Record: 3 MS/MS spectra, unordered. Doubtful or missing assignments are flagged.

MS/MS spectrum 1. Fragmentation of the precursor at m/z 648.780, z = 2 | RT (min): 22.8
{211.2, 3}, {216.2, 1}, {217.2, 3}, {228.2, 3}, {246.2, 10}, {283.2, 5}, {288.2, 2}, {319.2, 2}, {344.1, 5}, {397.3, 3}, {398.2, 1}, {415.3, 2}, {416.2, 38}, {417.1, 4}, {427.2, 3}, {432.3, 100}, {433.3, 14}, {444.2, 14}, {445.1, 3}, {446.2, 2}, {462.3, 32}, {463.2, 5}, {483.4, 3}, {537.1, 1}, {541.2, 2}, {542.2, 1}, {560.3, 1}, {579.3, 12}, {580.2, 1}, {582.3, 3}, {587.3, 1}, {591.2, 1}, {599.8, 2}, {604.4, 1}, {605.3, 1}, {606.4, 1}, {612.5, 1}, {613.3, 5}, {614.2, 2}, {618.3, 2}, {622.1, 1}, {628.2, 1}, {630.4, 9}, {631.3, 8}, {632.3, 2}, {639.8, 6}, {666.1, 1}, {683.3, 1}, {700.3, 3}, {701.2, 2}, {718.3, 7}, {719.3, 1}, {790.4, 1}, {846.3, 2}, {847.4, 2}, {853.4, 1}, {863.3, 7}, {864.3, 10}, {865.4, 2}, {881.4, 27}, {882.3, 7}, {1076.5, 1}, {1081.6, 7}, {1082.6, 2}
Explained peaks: 416.2 = y4, 579.3 = y5, 1081.6 = y9, 718.3 = b6, 881.4 = b7, 582.3 = b10++, 700.3 = b6-H2O, 863.3 = b7-H2O, 864.3 = b7-NH3, 462.3 = a4, 639.8 = precursor-H2O++, 417.1 = y4 isotope, 580.2 = y5 isotope, 719.3 = b6 isotope, 865.4 = b7-NH3 isotope, 882.3 = b7 isotope, 1082.6 = y9 isotope
Sequence: SQNC(cam)DIYPGKD
Confidence: 0.99

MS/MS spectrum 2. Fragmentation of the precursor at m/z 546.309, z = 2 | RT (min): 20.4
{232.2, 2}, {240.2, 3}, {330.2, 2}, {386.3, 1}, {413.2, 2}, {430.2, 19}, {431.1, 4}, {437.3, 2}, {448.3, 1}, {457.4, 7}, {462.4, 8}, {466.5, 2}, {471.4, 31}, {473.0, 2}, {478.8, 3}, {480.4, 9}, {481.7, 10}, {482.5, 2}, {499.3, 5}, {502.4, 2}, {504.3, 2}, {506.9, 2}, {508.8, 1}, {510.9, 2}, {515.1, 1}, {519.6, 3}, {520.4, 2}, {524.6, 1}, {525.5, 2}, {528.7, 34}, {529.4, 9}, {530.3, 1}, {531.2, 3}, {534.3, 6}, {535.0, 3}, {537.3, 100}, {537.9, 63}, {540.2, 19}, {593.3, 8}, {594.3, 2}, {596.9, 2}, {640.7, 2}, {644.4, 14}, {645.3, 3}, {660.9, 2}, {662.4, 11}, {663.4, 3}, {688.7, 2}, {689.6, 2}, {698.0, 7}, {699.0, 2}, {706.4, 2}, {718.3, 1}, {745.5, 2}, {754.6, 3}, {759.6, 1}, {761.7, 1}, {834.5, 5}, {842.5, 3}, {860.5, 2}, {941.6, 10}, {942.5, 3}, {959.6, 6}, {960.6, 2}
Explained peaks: 232.2 = y2, 430.2 = y4, 593.3 = y5, 706.4 = y6, 834.5 = y7, 481.7 = y8++, 499.3 = b4, 662.4 = b5, 860.5 = b7, 959.6 = b8, 480.4 = b8++, 413.2 = y4-NH3, 240.2 = b2-H2O, 644.4 = b5-H2O, 842.5 = b7-H2O, 941.6 = b8-H2O, 537.3 = precursor-H2O++, 431.1 = y4 isotope, 594.3 = y5 isotope, 663.4 = b5 isotope, 960.6 = b8 isotope
Sequence: EKKIYPTVN
Confidence: 0.99

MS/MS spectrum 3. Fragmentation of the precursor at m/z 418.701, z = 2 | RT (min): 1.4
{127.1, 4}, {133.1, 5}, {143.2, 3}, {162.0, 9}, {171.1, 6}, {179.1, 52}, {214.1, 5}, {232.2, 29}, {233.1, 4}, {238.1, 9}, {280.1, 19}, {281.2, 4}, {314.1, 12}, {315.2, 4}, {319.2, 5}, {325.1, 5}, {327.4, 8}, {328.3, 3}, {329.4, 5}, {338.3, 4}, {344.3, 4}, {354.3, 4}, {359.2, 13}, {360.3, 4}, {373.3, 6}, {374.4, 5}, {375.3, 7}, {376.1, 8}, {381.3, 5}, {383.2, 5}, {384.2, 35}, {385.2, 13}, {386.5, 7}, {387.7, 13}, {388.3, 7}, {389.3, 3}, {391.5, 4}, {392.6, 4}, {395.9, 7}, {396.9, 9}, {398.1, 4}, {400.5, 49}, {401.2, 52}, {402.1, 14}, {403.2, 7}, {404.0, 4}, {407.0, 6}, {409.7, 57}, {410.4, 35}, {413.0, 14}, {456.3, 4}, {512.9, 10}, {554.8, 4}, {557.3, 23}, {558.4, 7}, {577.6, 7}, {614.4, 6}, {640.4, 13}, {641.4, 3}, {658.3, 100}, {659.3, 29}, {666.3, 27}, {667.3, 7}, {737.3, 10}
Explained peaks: 179.1 = y1, 280.1 = y2, 381.3 = y3, 666.3 = y5, 737.3 = y6, 171.1 = b2, 327.4 = b3, 456.3 = b4, 557.3 = b5, 658.3 = b6, 162.0 = y1-NH3, 640.4 = b6-H2O, 143.2 = a2, 409.7 = precursor-H2O++, 558.4 = b5 isotope, 659.3 = b6 isotope, 667.3 = y5 isotope
Sequence: VARETTC(cam)
Confidence: 0.70
Lower-ranked matches: VRAETTC(cam) 0.25
Another sequence also explains some of the peaks.

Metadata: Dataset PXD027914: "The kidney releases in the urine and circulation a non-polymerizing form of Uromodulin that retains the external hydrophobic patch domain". Source species: Homo sapiens. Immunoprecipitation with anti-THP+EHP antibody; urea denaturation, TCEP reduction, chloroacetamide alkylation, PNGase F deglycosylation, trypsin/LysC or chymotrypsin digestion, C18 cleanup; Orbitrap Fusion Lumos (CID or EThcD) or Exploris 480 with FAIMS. Recorded for this sample: method: Orbitrap Fusion Lumos, chymotrypsin digest, CID. enzyme=chymotrypsin. These are CID spectra. Low-resolution MS/MS; allow 0.5 m/z on fragment masses.